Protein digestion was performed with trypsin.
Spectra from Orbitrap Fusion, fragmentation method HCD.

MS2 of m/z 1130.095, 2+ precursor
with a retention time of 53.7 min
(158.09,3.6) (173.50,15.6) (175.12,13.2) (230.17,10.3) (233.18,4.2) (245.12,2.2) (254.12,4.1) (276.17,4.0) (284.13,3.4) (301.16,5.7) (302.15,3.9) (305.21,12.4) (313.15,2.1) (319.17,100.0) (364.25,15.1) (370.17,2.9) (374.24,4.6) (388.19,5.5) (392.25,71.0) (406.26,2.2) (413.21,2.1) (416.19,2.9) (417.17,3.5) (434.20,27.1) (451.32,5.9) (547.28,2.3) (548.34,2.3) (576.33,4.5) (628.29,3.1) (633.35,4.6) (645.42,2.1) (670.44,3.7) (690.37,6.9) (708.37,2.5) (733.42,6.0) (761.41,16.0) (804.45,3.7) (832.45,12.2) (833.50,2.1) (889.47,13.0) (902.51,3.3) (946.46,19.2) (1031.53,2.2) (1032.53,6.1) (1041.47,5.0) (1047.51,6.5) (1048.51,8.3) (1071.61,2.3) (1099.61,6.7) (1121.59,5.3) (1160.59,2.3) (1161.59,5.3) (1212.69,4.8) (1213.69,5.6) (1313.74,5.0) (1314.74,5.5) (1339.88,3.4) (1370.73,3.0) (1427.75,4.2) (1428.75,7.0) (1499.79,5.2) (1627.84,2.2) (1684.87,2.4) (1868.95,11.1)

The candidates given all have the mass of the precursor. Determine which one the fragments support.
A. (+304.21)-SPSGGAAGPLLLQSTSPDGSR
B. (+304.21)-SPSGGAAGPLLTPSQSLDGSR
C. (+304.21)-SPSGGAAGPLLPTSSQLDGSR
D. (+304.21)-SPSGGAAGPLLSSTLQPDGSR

Best fit: B

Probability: 99%
Explained peaks: 319.17 y3 | 392.25 b1 | 434.20 y4 | 946.46 y9 | 761.41 b6 | 364.25 a1 | 175.12 y1 | 889.47 b8 | 305.21 cleaved tag | 832.45 b7 | 1048.51 y10 iso1 | 1428.75 y14 iso1 | 690.37 b5 | 1099.61 b10 | 1047.51 y10 | 733.42 a6 | 301.16 y3-H2O | 1213.69 b11 iso1 | 1314.74 b12 iso1 | 1121.59 precursor-NH3^2 | 1313.74 b12 | 1212.69 b11 | 633.35 b4 | 576.33 b3 | 1427.75 y14 | 302.15 y3-NH3 | 804.45 a7 | 158.09 y1-NH3 | 417.17 y4-NH3 | 628.29 PSQSLD internal | 1370.73 y13 | 416.19 y4-H2O | 370.17 PSGGA internal | 547.28 y5 | 1071.61 a10 | 1160.59 y11 | 548.34 a3 | 245.12 y2-NH3 | 313.15 PSQ internal